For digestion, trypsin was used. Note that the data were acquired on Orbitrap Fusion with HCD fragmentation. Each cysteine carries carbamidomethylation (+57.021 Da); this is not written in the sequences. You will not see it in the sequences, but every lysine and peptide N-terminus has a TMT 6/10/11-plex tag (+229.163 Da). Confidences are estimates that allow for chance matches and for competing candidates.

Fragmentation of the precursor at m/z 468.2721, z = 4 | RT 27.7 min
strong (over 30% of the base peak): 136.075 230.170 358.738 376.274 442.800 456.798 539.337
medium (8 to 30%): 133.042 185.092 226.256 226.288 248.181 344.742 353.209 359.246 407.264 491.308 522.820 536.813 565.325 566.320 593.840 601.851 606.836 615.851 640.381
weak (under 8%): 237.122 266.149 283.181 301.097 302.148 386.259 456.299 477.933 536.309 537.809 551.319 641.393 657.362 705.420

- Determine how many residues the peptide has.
  Peptide length = 10 residues.

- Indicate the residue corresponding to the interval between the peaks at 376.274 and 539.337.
  They sit 163.063 apart, and that matches tyrosine (Y) (residue mass 163.063).

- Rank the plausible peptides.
  1. EKPVCGTTYK (confidence 99%)

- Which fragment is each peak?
  m/z 133.042: C(cam) immonium
m/z 136.075: Y immonium
m/z 230.170: tag ion
m/z 358.738: b2(2+)
m/z 359.246: y1-NH3
m/z 376.274: y1
m/z 407.264: b3(2+)
m/z 456.798: b4(2+)
m/z 536.813: b5(2+)
m/z 539.337: y2
m/z 565.325: b6(2+)
m/z 606.836: b7-H2O(2+)
m/z 615.851: b7(2+)
m/z 640.381: y3
m/z 657.362: b8-H2O(2+)

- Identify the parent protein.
  Caprin-1 (CAPRIN1, Q14444), residues 222 to 231.

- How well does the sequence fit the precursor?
  m/z (calc) = 468.2732; error = -2.4 ppm.

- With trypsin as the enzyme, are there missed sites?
  No missed cleavages.